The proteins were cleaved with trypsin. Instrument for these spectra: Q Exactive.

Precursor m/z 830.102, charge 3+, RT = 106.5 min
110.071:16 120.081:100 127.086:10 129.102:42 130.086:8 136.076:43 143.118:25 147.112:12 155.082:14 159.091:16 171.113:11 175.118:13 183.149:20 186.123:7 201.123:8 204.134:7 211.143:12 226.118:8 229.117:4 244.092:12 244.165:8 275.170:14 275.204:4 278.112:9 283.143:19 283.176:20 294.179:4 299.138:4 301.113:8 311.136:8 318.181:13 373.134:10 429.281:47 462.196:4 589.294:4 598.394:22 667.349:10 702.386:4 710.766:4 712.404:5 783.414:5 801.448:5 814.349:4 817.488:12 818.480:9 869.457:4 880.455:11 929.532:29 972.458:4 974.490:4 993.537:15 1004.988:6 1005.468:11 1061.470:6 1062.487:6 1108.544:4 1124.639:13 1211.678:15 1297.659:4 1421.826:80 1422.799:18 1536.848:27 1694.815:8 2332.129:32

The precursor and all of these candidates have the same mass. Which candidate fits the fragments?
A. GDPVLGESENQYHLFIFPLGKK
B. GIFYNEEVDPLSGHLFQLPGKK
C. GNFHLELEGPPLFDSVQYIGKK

B; GIFYNEEVDPLSGHLFQLPGKK. Matches (b and y ions) = 2 for A, 10 for B and 2 for C.

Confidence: very high
Interpreted peaks: 120.081 Imm-F | 1421.826 y13 | 429.281 y4 | 136.076 Imm-Y | 129.102 y1-H2O | 1536.848 y14 | 143.118 a2 | 283.176 PGK internal | 183.149 PL-CO internal | 283.143 FY-CO internal | 110.071 Imm-H | 1211.678 y11 | 155.082 PG internal | 318.181 b3 | 1124.639 y10 | 211.143 PL internal | 817.488 y7 | 244.092 NE internal | 147.112 y1 | 171.113 b2 | 127.086 PG-CO internal | 373.134 NEE internal | 278.112 YN internal | 201.123 LS internal | 311.136 FY internal | 130.086 y1-NH3 | 186.123 GK internal | 229.117 EV internal | 275.204 y2